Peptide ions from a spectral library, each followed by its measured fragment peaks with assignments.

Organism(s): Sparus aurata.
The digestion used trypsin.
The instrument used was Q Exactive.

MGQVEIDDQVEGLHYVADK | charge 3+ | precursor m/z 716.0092
```
Masse 171.1117 Int. 2054
Masse 175.1179 Int. 2144
Masse 183.1116 Int. 2188
Masse 183.1479 Int. 1340
Masse 186.0861 Int. 3518
Masse 189.0679 Int. 2079 [b2]
Masse 197.1270 Int. 1323
Masse 199.1068 Int. 1350
Masse 200.1380 Int. 2377
Masse 201.1221 Int. 1998
Masse 206.0942 Int. 1842
Masse 211.1426 Int. 1168
Masse 212.1017 Int. 1203
Masse 215.1375 Int. 2661
Masse 228.1327 Int. 1302
Masse 229.1169 Int. 4084
Masse 240.1325 Int. 1162
Masse 244.0910 Int. 1531
Masse 262.1379 Int. 2214 [y2]
Masse 276.0995 Int. 2925
Masse 285.1538 Int. 3416 [internal GQV]
Masse 317.1257 Int. 9487 [b3]
Masse 333.1746 Int. 3892 [y3]
Masse 340.1481 Int. 1519
Masse 359.1169 Int. 2281 [internal DDQ]
Masse 423.1665 Int. 2061
Masse 432.2427 Int. 2272 [y4]
Masse 472.2006 Int. 1164 [internal IDDQ]
Masse 490.2741 Int. 3223
Masse 522.2327 Int. 1376
Masse 573.8259 Int. 4102
Masse 595.3054 Int. 3215 [y5]
Masse 621.3080 Int. 1682 [y11-NH3^2]
Masse 659.3121 Int. 4685
Masse 699.3398 Int. 1219
Masse 707.3033 Int. 1803
Masse 732.3627 Int. 3767 [y6]
Masse 735.3281 Int. 2275
Masse 744.8467 Int. 2379 [y13^2]
Masse 763.8382 Int. 6616
Masse 801.3903 Int. 1440 [y14^2]
Masse 806.3719 Int. 1345
Masse 813.3732 Int. 5073
Masse 820.3709 Int. 10000
Masse 850.4195 Int. 1520
Masse 856.9047 Int. 1305 [y15-H2O^2]
Masse 857.4053 Int. 1989 [y15-H2O^2 iso1]
Masse 865.9094 Int. 1959 [y15^2]
Masse 892.4845 Int. 1266
Masse 902.4671 Int. 4556 [y8]
Masse 915.9448 Int. 1169
Masse 935.5495 Int. 2241
Masse 957.4305 Int. 1937
Masse 1013.4954 Int. 1312 [y9-H2O]
Masse 1031.5087 Int. 6855 [y9]
Masse 1049.5925 Int. 1356
Masse 1062.4989 Int. 2046
Masse 1085.4854 Int. 1835
Masse 1119.5168 Int. 2910
Masse 1130.5754 Int. 3789 [y10]
Masse 1146.6442 Int. 3828
Masse 1220.5640 Int. 2861
Masse 1488.6875 Int. 1879 [y13]
Masse 1489.6884 Int. 1896 [y13 iso1]
```
Reliability: 99%

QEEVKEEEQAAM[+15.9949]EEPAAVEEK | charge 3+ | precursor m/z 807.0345
```
Masse 169.0963 Int. 742 [internal PA]
Masse 175.1182 Int. 781
Masse 195.0753 Int. 773
Masse 196.4582 Int. 640
Masse 201.1222 Int. 624
Masse 213.0861 Int. 1058
Masse 219.0786 Int. 733 [internal AM[+15.9949]]
Masse 230.1129 Int. 1171 [a2]
Masse 240.0966 Int. 1039 [b2-H2O]
Masse 240.1329 Int. 1741 [internal PAA]
Masse 241.0810 Int. 2004 [b2-NH3]
Masse 258.1071 Int. 2015 [b2]
Masse 258.1438 Int. 1046 [y2-H2O]
Masse 259.0741 Int. 614 [internal M[+15.9949]E-H2O]
Masse 259.0911 Int. 1450 [internal EE]
Masse 276.1542 Int. 1428 [y2]
Masse 277.0838 Int. 844 [internal M[+15.9949]E]
Masse 319.1389 Int. 1035
Masse 339.2014 Int. 692 [internal PAAV]
Masse 342.1283 Int. 718
Masse 351.1645 Int. 938
Masse 369.1384 Int. 1043 [b3-H2O]
Masse 370.1223 Int. 1482 [b3-NH3]
Masse 372.1988 Int. 1199 [y7^2]
Masse 387.1501 Int. 1069 [b3]
Masse 387.1847 Int. 1836 [y3-H2O]
Masse 391.2360 Int. 729
Masse 405.1964 Int. 1676 [y3]
Masse 406.1267 Int. 1039 [internal M[+15.9949]EE]
Masse 416.2239 Int. 974
Masse 418.2065 Int. 825
Masse 468.2073 Int. 1274 [b4-H2O]
Masse 468.2440 Int. 1420 [internal PAAVE]
Masse 504.2646 Int. 1448 [y4]
Masse 556.2460 Int. 896 [b9-H2O^2]
Masse 575.3005 Int. 1317 [y5]
Masse 579.2736 Int. 735
Masse 591.7661 Int. 937 [b10-H2O^2]
Masse 592.2594 Int. 1227 [b10-NH3^2]
Masse 597.2854 Int. 1437 [b5-NH3]
Masse 600.7706 Int. 1050 [b10^2]
Masse 627.7836 Int. 794
Masse 715.3251 Int. 678
Masse 743.3904 Int. 10000 [y7]
Masse 780.0251 Int. 713
Masse 786.3603 Int. 740
Masse 854.4207 Int. 711 [y8-H2O]
Masse 855.3702 Int. 1046 [b7-NH3]
Masse 872.4354 Int. 2048 [y8]
Masse 880.4424 Int. 750
Masse 950.4230 Int. 1010
Masse 983.4562 Int. 906 [y9-H2O]
Masse 984.4147 Int. 1066 [b8-NH3]
Masse 1001.4745 Int. 4558 [y9]
Masse 1084.5126 Int. 1092 [y10-CH4SO]
Masse 1112.4756 Int. 1015 [b9-NH3]
Masse 1132.5167 Int. 925
Masse 1148.5082 Int. 1573 [y10]
Masse 1155.5508 Int. 646 [y11-CH4SO]
Masse 1183.5139 Int. 668 [b10-NH3]
Masse 1203.5513 Int. 828
Masse 1219.5480 Int. 1166 [y11]
Masse 1254.5482 Int. 870 [b11-NH3]
Masse 1271.5726 Int. 584 [b11]
```
Reliability: 99%

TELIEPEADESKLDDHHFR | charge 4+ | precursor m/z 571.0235
```
Masse 159.0757 Int. 871
Masse 168.0648 Int. 1698
Masse 173.1278 Int. 983
Masse 175.1181 Int. 2101 [y1]
Masse 181.0963 Int. 1299
Masse 183.1121 Int. 884
Masse 185.0913 Int. 1501
Masse 199.1068 Int. 2025 [internal EP-CO]
Masse 199.1796 Int. 5410 [internal LI-CO]
Masse 200.1384 Int. 1636
Masse 201.1223 Int. 1001
Masse 203.1016 Int. 7905 [a2]
Masse 209.0910 Int. 1292 [internal EP-H2O]
Masse 215.1380 Int. 2710 [internal EL-CO]
Masse 227.1017 Int. 1902 [internal EP]
Masse 227.1742 Int. 2395 [internal LI]
Masse 228.1328 Int. 735
Masse 231.0964 Int. 10000 [b2]
Masse 242.1484 Int. 652
Masse 243.1328 Int. 1705 [internal EL]
Masse 298.1381 Int. 685 [internal PEA]
Masse 298.6548 Int. 1665 [y4^2]
Masse 322.1859 Int. 1593 [y2]
Masse 326.1692 Int. 648 [b3-H2O]
Masse 338.1329 Int. 1287
Masse 344.1799 Int. 2537 [b3]
Masse 356.1679 Int. 823 [y5^2]
Masse 413.1645 Int. 1171 [internal PEAD]
Masse 459.2438 Int. 2137 [y3]
Masse 565.9262 Int. 3967 [y14^3]
Masse 577.7857 Int. 1149 [y9^2]
Masse 578.2872 Int. 1306 [y9^2 iso1]
Masse 596.3026 Int. 3931 [y4]
Masse 596.9321 Int. 699
Masse 602.9363 Int. 1615
Masse 603.2706 Int. 2191
Masse 633.3022 Int. 1018 [y10-H2O^2]
Masse 642.3056 Int. 1064 [y10^2]
Masse 682.8614 Int. 612
Masse 683.3597 Int. 894 [b6]
Masse 683.8633 Int. 1411
Masse 699.8198 Int. 1766 [y11^2]
Masse 700.4025 Int. 1221
Masse 703.3947 Int. 797
Masse 711.3286 Int. 1831 [y5]
Masse 726.8345 Int. 631
Masse 735.3384 Int. 3728 [y12^2]
Masse 740.3728 Int. 807
Masse 740.8740 Int. 2678
Masse 741.3745 Int. 4890
Masse 790.8538 Int. 981 [y13-H2O^2]
Masse 791.3545 Int. 1274 [y13-H2O^2 iso1]
Masse 799.8588 Int. 2212 [y13^2]
Masse 802.9114 Int. 1333
Masse 826.3533 Int. 1906 [y6]
Masse 831.4538 Int. 610
Masse 839.3816 Int. 805 [y14-H2O^2]
Masse 839.8810 Int. 983 [y14-H2O^2 iso1]
Masse 848.3848 Int. 5957 [y14^2]
Masse 903.9019 Int. 1843 [y15-H2O^2]
Masse 912.9064 Int. 657 [y15^2]
Masse 939.4373 Int. 2207 [y7]
Masse 1100.4696 Int. 706
Masse 1154.5642 Int. 984 [y9]
```
Reliability: 99%

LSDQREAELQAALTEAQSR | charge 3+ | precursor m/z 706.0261
```
Masse 147.1118 Int. 4814
Masse 155.0801 Int. 1594
Masse 159.0903 Int. 4290
Masse 173.1271 Int. 2507 [a2]
Masse 175.1177 Int. 4226 [y1]
Masse 183.1116 Int. 1637 [b2-H2O]
Masse 183.1477 Int. 3159
Masse 185.0905 Int. 2417
Masse 187.1426 Int. 5195
Masse 197.1270 Int. 2158
Masse 201.1217 Int. 5444 [b2]
Masse 211.1426 Int. 3008
Masse 212.1017 Int. 2581
Masse 213.0852 Int. 2346
Masse 215.1378 Int. 4717
Masse 217.1353 Int. 5796
Masse 226.1167 Int. 1755
Masse 226.1532 Int. 3066
Masse 228.1328 Int. 2324
Masse 229.1166 Int. 1802
Masse 242.1481 Int. 2054
Masse 243.1322 Int. 2419
Masse 245.1305 Int. 3362
Masse 249.1580 Int. 3953
Masse 270.1432 Int. 1868
Masse 277.1526 Int. 2598
Masse 283.1743 Int. 1665
Masse 338.1803 Int. 1827
Masse 343.2060 Int. 1871
Masse 372.2583 Int. 1614
Masse 374.1716 Int. 2654
Masse 461.2435 Int. 2417 [y4]
Masse 469.3101 Int. 10000
Masse 543.2583 Int. 1948
Masse 575.3218 Int. 3264
Masse 585.7887 Int. 1921 [b10^2]
Masse 590.2880 Int. 2693 [y5]
Masse 608.3376 Int. 3462
Masse 626.2370 Int. 2803
Masse 638.8560 Int. 1930
Masse 639.3569 Int. 2067
Masse 690.3472 Int. 2710
Masse 691.3304 Int. 6177 [y6]
Masse 721.4191 Int. 2367
Masse 761.3860 Int. 3789
Masse 765.8542 Int. 5669
Masse 786.4116 Int. 3130 [y7-H2O]
Masse 804.4179 Int. 4983 [y7]
Masse 814.3824 Int. 2744
Masse 814.8838 Int. 3945
Masse 844.4866 Int. 1671
Masse 875.4543 Int. 4761 [y8]
Masse 889.4393 Int. 1833
Masse 910.4556 Int. 2690
Masse 929.4229 Int. 4365 [b8]
Masse 933.4775 Int. 3596
Masse 946.4889 Int. 3657 [y9]
Masse 999.5337 Int. 1838
Masse 1042.5089 Int. 1759 [b9]
Masse 1087.4813 Int. 2700
Masse 1133.5558 Int. 4507
Masse 1138.5667 Int. 1720
Masse 1193.6473 Int. 1705
Masse 1276.7054 Int. 3386
```
Reliability: 99%

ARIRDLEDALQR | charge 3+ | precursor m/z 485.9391
```
Masse 101.0708 Int. 906 [imm(Q)]
Masse 102.0548 Int. 1402 [imm(E)]
Masse 110.0710 Int. 1080
Masse 112.0866 Int. 615 [imm(R-NH3)]
Masse 115.0863 Int. 529
Masse 116.0703 Int. 440
Masse 120.0803 Int. 1229
Masse 129.1016 Int. 1218
Masse 130.0644 Int. 598
Masse 130.0856 Int. 685
Masse 136.0750 Int. 1123
Masse 141.1014 Int. 550
Masse 143.1171 Int. 368
Masse 147.1119 Int. 1028
Masse 157.1326 Int. 663
Masse 158.0915 Int. 551 [y1-NH3]
Masse 159.0905 Int. 688
Masse 169.0961 Int. 747
Masse 175.1180 Int. 3108 [y1]
Masse 187.1430 Int. 1291
Masse 201.1221 Int. 415
Masse 211.1176 Int. 787 [b2-NH3]
Masse 213.0856 Int. 589
Masse 215.1378 Int. 3340
Masse 243.1325 Int. 1578
Masse 258.1726 Int. 422
Masse 270.6884 Int. 794
Masse 286.1493 Int. 521 [y2-NH3]
Masse 303.1756 Int. 757 [y2]
Masse 306.6805 Int. 3156 [b5^2]
Masse 329.1912 Int. 492
Masse 349.2191 Int. 683
Masse 416.2590 Int. 1067 [y3]
Masse 427.7437 Int. 501 [b7^2]
Masse 432.2658 Int. 430
Masse 432.7671 Int. 433
Masse 440.2772 Int. 4251
Masse 440.7786 Int. 9620
Masse 441.2798 Int. 10000
Masse 480.2634 Int. 453 [prec-NH3^3]
Masse 498.2915 Int. 594
Masse 498.7939 Int. 668
Masse 520.7750 Int. 1525 [b9^2]
Masse 554.8345 Int. 379
Masse 555.3340 Int. 623
Masse 563.3192 Int. 648
Masse 577.3162 Int. 1047 [b10^2]
Masse 595.3275 Int. 1678 [b5-NH3]
Masse 600.3795 Int. 471
Masse 602.3221 Int. 1780 [y5]
Masse 605.3568 Int. 1255
Masse 605.8586 Int. 2931
Masse 614.8319 Int. 787 [y10^2]
Masse 627.3474 Int. 406
Masse 641.3442 Int. 711 [b11^2]
Masse 650.3513 Int. 456
Masse 661.3741 Int. 828
Masse 670.3792 Int. 1364
Masse 697.4308 Int. 1201
Masse 708.4097 Int. 774 [b6-NH3]
Masse 731.3631 Int. 588 [y6]
Masse 844.4462 Int. 985 [y7]
Masse 881.5522 Int. 407
Masse 952.4776 Int. 416 [b8-NH3]
```
Reliability: 99%

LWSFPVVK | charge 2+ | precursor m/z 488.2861
```
Masse 70.0656 Int. 2000 [imm(P)]
Masse 72.0813 Int. 2771 [imm(V)]
Masse 74.0605 Int. 448
Masse 84.0447 Int. 539
Masse 84.0811 Int. 1472 [imm(K-NH3)]
Masse 86.0968 Int. 10000 [imm(L/I)]
Masse 87.0556 Int. 202
Masse 88.0396 Int. 229
Masse 92.6133 Int. 173
Masse 99.0555 Int. 184
Masse 101.0711 Int. 319
Masse 102.0552 Int. 364
Masse 104.0530 Int. 350
Masse 110.0713 Int. 786
Masse 113.1073 Int. 224
Masse 115.0864 Int. 137
Masse 120.0806 Int. 1873 [imm(F)]
Masse 129.1020 Int. 1270 [y1-H2O]
Masse 130.0648 Int. 899
Masse 130.0860 Int. 645 [y1-NH3]
Masse 132.0805 Int. 733
Masse 136.0753 Int. 627
Masse 141.1018 Int. 4619
Masse 143.1175 Int. 464
Masse 147.1123 Int. 1185 [y1]
Masse 157.0969 Int. 159
Masse 157.1332 Int. 187
Masse 159.0912 Int. 1371 [imm(W)]
Masse 169.0966 Int. 152
Masse 169.1330 Int. 586 [internal PV-CO]
Masse 170.0598 Int. 196
Masse 171.1124 Int. 297
Masse 173.1282 Int. 173
Masse 175.1185 Int. 358
Masse 183.1488 Int. 159
Masse 185.1642 Int. 381
Masse 187.0860 Int. 1043
Masse 196.4545 Int. 148
Masse 197.1279 Int. 1179 [internal PV]
Masse 199.1803 Int. 155
Masse 201.1231 Int. 235
Masse 207.1120 Int. 243 [internal SF-CO]
Masse 227.1537 Int. 147
Masse 228.1702 Int. 179 [y2-H2O]
Masse 235.1072 Int. 260 [internal SF]
Masse 244.1644 Int. 275
Masse 246.1806 Int. 901 [y2]
Masse 262.1396 Int. 147
Masse 272.1747 Int. 1650 [a2]
Masse 282.8959 Int. 170
Masse 296.1959 Int. 841 [internal PVV]
Masse 300.1695 Int. 648 [b2]
Masse 332.1594 Int. 579 [internal SFP]
Masse 413.2168 Int. 174
Masse 423.2292 Int. 234 [y7-NH3^2]
Masse 431.2280 Int. 443 [internal SFPV]
Masse 442.3008 Int. 2081 [y4]
Masse 502.2994 Int. 144
Masse 507.2655 Int. 204
Masse 530.2968 Int. 178
Masse 589.3679 Int. 348 [y5]
Masse 676.4003 Int. 1791 [y6]
Masse 785.8310 Int. 144
Masse 862.4800 Int. 450 [y7]
```
Reliability: 99%